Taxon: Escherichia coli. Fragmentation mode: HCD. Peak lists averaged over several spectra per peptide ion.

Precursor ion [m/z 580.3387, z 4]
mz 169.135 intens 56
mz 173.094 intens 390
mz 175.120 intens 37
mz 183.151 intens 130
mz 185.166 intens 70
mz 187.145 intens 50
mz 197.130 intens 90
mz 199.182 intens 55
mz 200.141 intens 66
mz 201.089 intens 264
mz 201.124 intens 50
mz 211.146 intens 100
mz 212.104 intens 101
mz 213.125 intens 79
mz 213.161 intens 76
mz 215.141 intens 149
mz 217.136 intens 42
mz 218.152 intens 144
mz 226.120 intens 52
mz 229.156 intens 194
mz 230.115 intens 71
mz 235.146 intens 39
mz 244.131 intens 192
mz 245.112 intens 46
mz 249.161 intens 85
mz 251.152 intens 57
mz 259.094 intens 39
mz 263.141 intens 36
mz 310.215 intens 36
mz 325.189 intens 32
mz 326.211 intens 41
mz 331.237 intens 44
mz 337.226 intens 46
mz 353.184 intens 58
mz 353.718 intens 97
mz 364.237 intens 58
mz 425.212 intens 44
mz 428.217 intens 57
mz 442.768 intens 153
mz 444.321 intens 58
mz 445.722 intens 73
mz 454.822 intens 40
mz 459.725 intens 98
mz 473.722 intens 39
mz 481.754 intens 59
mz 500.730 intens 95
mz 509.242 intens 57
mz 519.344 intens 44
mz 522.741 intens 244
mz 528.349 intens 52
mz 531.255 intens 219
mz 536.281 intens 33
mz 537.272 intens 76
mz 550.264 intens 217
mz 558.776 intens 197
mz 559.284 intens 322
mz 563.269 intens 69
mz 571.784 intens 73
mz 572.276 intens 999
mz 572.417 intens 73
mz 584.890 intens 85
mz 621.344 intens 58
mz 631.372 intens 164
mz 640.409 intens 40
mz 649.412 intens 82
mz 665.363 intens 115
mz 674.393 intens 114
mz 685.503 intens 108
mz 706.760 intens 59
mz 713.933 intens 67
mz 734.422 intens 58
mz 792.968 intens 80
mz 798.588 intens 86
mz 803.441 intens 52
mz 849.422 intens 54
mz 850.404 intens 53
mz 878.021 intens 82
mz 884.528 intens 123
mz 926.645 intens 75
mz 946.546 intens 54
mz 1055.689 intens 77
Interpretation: AEILHGISAEELEQLIKLIAK
Estimated probability: 0.99
Formula: C105H180N26O32; Share of listed intensity explained: 30%; Order taken from the database: A1-E2, S8-A9, A20-K21
Fragment assignments: 218.152 is y(2), 331.237 is y(3), 444.321 is y(4), 572.417 is y(5), 685.503 is y(6), 798.588 is y(7), 926.645 is y(8), 1055.689 is y(9), 528.349 is y(9)++, 584.890 is y(10)++, 649.412 is y(11)++, 713.933 is y(12)++, 792.968 is y(14)++, 878.021 is y(16)++, 946.546 is y(17)++, 631.372 is y(17)+++, 706.760 is y(19)+++, 201.089 is b(2), 621.344 is b(6), 734.422 is b(7), 200.141 is y(2)-H2O, 201.124 is y(2)-NH3, 519.344 is y(9)-H2O++, 640.409 is y(11)-H2O++, 803.441 is b(8)-H2O, 173.094 is a(2), 364.237 is int ILH